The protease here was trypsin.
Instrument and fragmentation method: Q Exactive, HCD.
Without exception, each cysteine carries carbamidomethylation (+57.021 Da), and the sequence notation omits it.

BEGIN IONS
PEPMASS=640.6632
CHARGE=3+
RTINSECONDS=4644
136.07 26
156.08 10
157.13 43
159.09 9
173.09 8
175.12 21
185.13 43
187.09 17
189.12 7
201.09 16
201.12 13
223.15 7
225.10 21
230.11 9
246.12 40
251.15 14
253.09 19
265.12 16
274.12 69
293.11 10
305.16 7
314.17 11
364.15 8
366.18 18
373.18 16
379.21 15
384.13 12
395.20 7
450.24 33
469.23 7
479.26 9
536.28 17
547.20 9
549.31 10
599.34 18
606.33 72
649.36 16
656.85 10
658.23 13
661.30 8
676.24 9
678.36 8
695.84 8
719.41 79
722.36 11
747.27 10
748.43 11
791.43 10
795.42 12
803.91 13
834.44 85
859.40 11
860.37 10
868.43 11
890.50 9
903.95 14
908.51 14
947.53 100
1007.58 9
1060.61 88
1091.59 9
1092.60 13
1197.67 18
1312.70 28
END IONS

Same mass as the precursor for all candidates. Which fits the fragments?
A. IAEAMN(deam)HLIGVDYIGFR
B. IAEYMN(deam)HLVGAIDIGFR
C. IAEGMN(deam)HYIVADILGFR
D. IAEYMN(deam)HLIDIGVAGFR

D
How many b and y ions does each candidate match? 7 for A, 16 for B, 9 for C and 19 for D.

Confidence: 0.99
Identified fragments:
mz,ion
136.07,Y immonium
157.13,a2
173.09,int AE-CO
175.12,y1
185.13,b2
201.09,int AE
223.15,int HL-CO
225.10,int N(deam)H-CO
251.15,int HL
253.09,int N(deam)H
265.12,int EY-CO
293.11,int EY
305.16,y2-NH3
314.17,b3
364.15,int AEY
366.18,int N(deam)HL
379.21,y3
384.13,int MN(deam)H
450.24,y4
479.26,int N(deam)HLI
549.31,y5
599.34,y11²⁺
606.33,y6
656.85,y12²⁺
719.41,y7
722.36,y13²⁺
803.91,y14²⁺
834.44,y8
868.43,y15²⁺
903.95,y16²⁺
947.53,y9
1060.61,y10
1197.67,y11
1312.70,y12